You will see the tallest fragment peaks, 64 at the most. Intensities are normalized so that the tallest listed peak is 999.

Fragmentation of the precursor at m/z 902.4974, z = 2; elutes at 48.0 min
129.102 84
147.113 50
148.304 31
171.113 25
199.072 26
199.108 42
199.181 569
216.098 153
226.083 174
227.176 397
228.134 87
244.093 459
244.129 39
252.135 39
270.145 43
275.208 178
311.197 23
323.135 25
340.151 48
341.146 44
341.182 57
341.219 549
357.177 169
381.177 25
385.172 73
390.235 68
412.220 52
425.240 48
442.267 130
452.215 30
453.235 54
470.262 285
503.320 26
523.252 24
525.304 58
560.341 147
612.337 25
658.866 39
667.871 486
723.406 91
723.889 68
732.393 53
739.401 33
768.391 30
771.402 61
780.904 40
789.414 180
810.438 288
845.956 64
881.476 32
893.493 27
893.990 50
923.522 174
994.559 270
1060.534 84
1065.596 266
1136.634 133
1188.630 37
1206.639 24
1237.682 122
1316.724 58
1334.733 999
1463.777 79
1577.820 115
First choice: IINEPTAAALSYGLDKK (prob. 99%)
PTMs: none | Mass error: +1.3 ppm | Share of listed intensity explained: 92% | Backbone bonds with an ion: 16 of 16 | Protein match: Chaperone protein DnaK (dnaK, A0AA86AMD5) | Position in protein: 167-183 | Protein's organism: Sulfurospirillum multivorans | Measured neutral mass: 1802.980 Da
Peak identities: 129.102 is y1-H2O, 147.113 is y1, 171.113 is internal GL, 199.108 is internal PT, 199.181 is a2, 216.098 is internal NE-CO, 226.083 is internal NE-H2O, 227.176 is b2, 228.134 is internal IN, 244.093 is internal NE, 244.129 is internal DK, 252.135 is internal PTA-H2O, 270.145 is internal PTA, 275.208 is y2, 323.135 is internal NEP-H2O, 341.146 is internal NEP, 341.182 is internal PTAA, 341.219 is b3, 357.177 is internal INE, 390.235 is y3, 412.220 is internal PTAAA, 442.267 is a4, 453.235 is b4-NH3, 470.262 is b4, 503.320 is y4, 525.304 is internal PTAAAL, 560.341 is y5, 658.866 is y13-H2O^2, 667.871 is y13^2, 723.406 is y6, 732.393 is y14^2, 739.401 is b7, 780.904 is y15-NH3^2, 789.414 is y15^2, 810.438 is b8, 845.956 is y16^2, 881.476 is b9, 893.493 is precursor-H2O^2, 893.990 is precursor-NH3^2, 923.522 is y8, 994.559 is b10, 1065.596 is y10, 1136.634 is y11, 1237.682 is y12, 1316.724 is y13-H2O, 1334.733 is y13, 1463.777 is y14, 1577.820 is y15

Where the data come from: The study covers Sulfurospirillum multivorans and Sulfurospirillum cavolei NBRC 109482. Sample conditions: material: cells; extract: crude extract, short SDS gel cleanup. Enzyme: trypsin. Precursors were fragmented using HCD; instrument: Orbitrap Fusion.